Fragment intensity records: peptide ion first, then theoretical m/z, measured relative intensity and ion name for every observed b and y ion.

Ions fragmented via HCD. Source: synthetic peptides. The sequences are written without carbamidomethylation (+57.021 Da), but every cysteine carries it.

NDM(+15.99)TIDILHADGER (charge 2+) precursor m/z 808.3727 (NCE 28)
175.12,30% y_1
230.08,10% b_2
361.18,60% y_3
377.11,17% b_3
476.21,9% y_4
478.16,28% b_4
547.25,51% y_5
591.24,11% b_5
684.31,100% y_6
693.84,45% y_12++
706.27,15% b_6
797.39,66% y_7
819.36,10% b_7
910.47,42% y_8
1025.50,98% y_9
1138.59,45% y_10
1239.63,30% y_11
1255.56,16% b_11

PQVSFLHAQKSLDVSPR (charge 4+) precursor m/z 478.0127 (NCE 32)
175.12,13% y_1
226.12,67% b_2
272.17,25% y_2
325.19,18% b_3
359.20,67% y_3
387.21,5% y_7++
405.22,12% b_7++
408.56,7% b_11+++
412.22,8% b_4
413.23,33% y_11+++
440.74,5% b_8++
446.25,3% b_12+++
450.92,7% y_12+++
451.26,17% y_8++
458.27,97% y_4
484.59,12% b_13+++
499.94,8% y_13+++
504.77,5% b_9++
515.29,5% y_9++
517.62,2% b_14+++
528.95,20% y_14+++
550.81,33% y_10++
559.29,10% b_5
561.98,30% y_15+++
568.81,7% b_10++
573.30,100% y_5
604.66,2% y_16+++
612.33,10% b_11++
619.34,50% y_11++
668.87,5% b_12++
672.37,12% b_6
675.88,12% y_12++
686.38,25% y_6
726.39,5% b_13++
749.41,10% y_13++
773.42,37% y_7
792.93,43% y_14++
809.43,3% b_7
842.46,5% y_15++
901.51,12% y_8
1029.57,7% y_9
1100.61,7% y_10

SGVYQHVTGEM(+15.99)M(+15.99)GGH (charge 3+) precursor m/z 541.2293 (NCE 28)
145.06,19% b_2
156.08,20% y_1
213.10,2% y_2
244.13,24% b_3
270.12,5% y_3
282.60,5% y_5++
336.66,2% b_6++
375.63,3% y_7++
386.19,3% b_7++
407.19,2% b_4
417.16,7% y_4
426.15,5% y_8++
436.72,2% b_8++
475.69,1% y_9++
529.75,2% b_10++
544.22,29% y_10++
564.19,8% y_5
603.27,2% b_11++
608.25,11% y_11++
689.78,100% y_12++
693.23,3% y_6
739.31,26% y_13++
750.25,16% y_7
767.82,20% y_14++
771.38,3% b_7
851.30,21% y_8
872.43,1% b_8
950.37,8% y_9
1087.43,4% y_10

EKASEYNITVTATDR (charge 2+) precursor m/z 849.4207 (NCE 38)
175.12,82% y_1
258.14,22% b_2
290.15,9% y_2
329.18,44% b_3
391.19,15% y_3
416.21,8% b_4
462.23,20% y_4
545.26,8% b_5
563.28,44% y_5
662.35,34% y_6
685.33,2% y_12++
708.32,5% b_6
762.36,2% b_14++
763.39,100% y_7
784.90,3% y_14++
822.36,4% b_7
876.48,46% y_8
935.45,1% b_8
990.52,65% y_9
1135.56,4% b_10
1153.58,71% y_10
1282.63,26% y_11
1369.66,56% y_12
1440.70,60% y_13

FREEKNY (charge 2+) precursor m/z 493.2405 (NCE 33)
182.08,21% y_1
296.12,11% y_2
304.18,8% b_2
345.68,9% b_5++
402.70,62% b_6++
419.71,1% y_6++
424.22,3% y_3
433.22,9% b_3
562.26,39% b_4
690.36,100% b_5
804.40,17% b_6

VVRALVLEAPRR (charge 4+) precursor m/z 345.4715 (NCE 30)
175.12,9% y_1
199.14,2% b_2
214.64,6% y_3++
250.16,43% y_4++
314.68,15% y_5++
355.25,7% b_3
371.22,44% y_6++
394.25,15% y_10+++
420.76,21% y_7++
426.28,8% b_4
427.27,100% y_11+++
428.27,8% y_3
477.30,3% y_8++
499.31,7% y_4
512.82,10% y_9++
539.37,30% b_5
628.35,5% y_5
638.43,4% b_6

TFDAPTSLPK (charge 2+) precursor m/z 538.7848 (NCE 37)
147.11,9% y_1
244.17,100% y_2
249.12,38% b_2
321.69,7% y_6++
357.25,13% y_3
364.15,46% b_3
435.19,2% b_4
444.28,11% y_4
545.33,7% y_5
642.38,60% y_6
713.42,30% y_7
828.45,57% y_8
975.51,3% y_9

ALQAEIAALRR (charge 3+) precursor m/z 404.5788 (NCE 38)
175.12,100% y_1
185.13,30% b_2
258.17,8% y_4++
293.69,31% y_5++
313.19,4% b_3
331.22,5% y_2
350.23,61% y_6++
414.76,32% y_7++
444.30,6% y_3
450.27,73% y_8++
514.30,48% y_9++
515.34,15% y_4
570.85,5% y_10++
586.38,36% y_5
699.46,12% y_6
828.51,8% y_7
899.54,5% y_8

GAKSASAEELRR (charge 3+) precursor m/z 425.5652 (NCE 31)
129.07,3% b_2
166.11,1% y_2++
175.12,8% y_1
222.66,6% y_3++
287.18,4% y_4++
344.19,2% b_4
387.22,2% y_6++
430.73,9% y_7++
444.30,1% y_3
466.25,23% y_8++
509.77,100% y_9++
573.81,23% y_10++

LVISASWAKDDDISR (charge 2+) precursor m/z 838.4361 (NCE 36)
175.12,21% y_1
213.16,100% b_2
262.15,10% y_2
326.24,11% b_3
375.24,64% y_3
413.28,7% b_4
424.71,4% y_7++
460.23,4% y_8++
490.26,48% y_4
553.27,9% y_9++
571.34,1% b_6
596.78,14% y_10++
605.29,52% y_5
632.30,10% y_11++
675.82,26% y_12++
720.32,38% y_6
732.36,16% y_13++
781.89,2% y_14++
848.41,51% y_7
919.45,78% y_8
1105.53,45% y_9
1192.56,62% y_10
1263.60,29% y_11
1350.63,52% y_12
1463.71,23% y_13

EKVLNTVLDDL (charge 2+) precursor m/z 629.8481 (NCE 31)
132.10,58% y_1
247.13,100% y_2
258.14,14% b_2
343.20,3% b_6++
357.21,25% b_3
362.16,27% y_3
392.73,3% b_7++
470.30,29% b_4
475.24,28% y_4
506.79,2% b_9++
574.31,7% y_5
584.34,12% b_5
675.36,3% y_6
685.39,22% b_6
784.46,42% b_7
789.40,3% y_7
897.54,18% b_8
902.48,2% y_8
1012.57,27% b_9
1127.59,37% b_10